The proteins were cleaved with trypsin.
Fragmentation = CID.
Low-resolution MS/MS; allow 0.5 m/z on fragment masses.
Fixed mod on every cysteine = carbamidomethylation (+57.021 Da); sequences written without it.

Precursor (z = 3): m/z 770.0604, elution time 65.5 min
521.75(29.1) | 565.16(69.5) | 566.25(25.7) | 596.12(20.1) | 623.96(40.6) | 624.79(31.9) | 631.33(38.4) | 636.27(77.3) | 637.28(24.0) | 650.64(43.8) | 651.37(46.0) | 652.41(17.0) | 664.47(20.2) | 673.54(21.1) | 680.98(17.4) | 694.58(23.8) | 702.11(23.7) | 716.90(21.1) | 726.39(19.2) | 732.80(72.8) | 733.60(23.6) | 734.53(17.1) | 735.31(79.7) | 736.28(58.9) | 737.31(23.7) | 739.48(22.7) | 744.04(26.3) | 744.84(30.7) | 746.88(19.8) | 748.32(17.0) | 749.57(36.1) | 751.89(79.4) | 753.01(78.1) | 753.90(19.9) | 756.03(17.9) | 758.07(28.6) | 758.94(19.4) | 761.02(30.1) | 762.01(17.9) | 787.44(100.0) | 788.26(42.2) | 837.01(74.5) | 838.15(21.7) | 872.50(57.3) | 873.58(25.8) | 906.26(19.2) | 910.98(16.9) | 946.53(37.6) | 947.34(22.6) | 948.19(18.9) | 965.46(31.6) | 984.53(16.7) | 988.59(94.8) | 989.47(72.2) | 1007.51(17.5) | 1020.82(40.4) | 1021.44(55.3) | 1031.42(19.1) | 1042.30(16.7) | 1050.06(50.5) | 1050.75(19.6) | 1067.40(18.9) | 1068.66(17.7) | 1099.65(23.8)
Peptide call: GFQPSPYEVLGGGANVVAPGYTK - 90%
Chemical formula: C106H158N26O32
Theoretical neutral mass: 2307.1535 Da
Precursor error: +2.5 ppm
Cleavages seen: 6 of 22
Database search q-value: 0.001
Precursor neutral mass: 2307.159 Da
Matched peaks:
- 565.16: y5
- 636.27: y6
- 735.31: y7
- 702.11: y15(2+)
- 988.59: y20(2+)
- 906.26: b8
- 680.98: b14(2+)
- 787.44: b16(2+)
- 837.01: b17(2+)
- 872.50: b18(2+)
- 596.12: b6-H2O or y13(2+)
- 566.25: y5 13C
- 637.28: y6 13C